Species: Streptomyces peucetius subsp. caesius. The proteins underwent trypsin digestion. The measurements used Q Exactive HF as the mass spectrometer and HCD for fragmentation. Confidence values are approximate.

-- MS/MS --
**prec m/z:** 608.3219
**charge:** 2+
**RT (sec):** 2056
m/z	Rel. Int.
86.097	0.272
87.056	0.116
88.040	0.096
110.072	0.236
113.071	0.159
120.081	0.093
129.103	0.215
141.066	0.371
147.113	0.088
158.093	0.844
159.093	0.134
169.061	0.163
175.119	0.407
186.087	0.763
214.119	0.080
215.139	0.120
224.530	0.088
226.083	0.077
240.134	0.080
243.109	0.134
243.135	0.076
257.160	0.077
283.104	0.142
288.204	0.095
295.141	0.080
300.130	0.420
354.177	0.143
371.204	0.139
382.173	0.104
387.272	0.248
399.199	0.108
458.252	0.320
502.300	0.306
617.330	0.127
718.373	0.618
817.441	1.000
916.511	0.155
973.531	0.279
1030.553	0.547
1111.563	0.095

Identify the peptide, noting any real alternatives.
NAGGVVTDDVIR, 99%

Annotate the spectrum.
imm(L/I) (86.097); a1 (87.056); imm(D) (88.040); a2 (158.093); b2-NH3 (169.061); y1 (175.119); b2 (186.087); internal GGV (214.119); b3-NH3 (226.083); b3 (243.109); b4-NH3 (283.104); y2 (288.204); b4 (300.130); a5 (371.204); b5-NH3 (382.173); y3 (387.272); b5 (399.199); y4 (502.300); y5 (617.330); y6 (718.373); y7 (817.441); y8 (916.511); y9 (973.531); y10 (1030.553)

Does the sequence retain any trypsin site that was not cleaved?
Missed sites: 0.

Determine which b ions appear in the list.
b2, b3, b4 and b5.

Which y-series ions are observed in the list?
y1, y2, y3, y4, y5, y6, y7, y8, y9 and y10.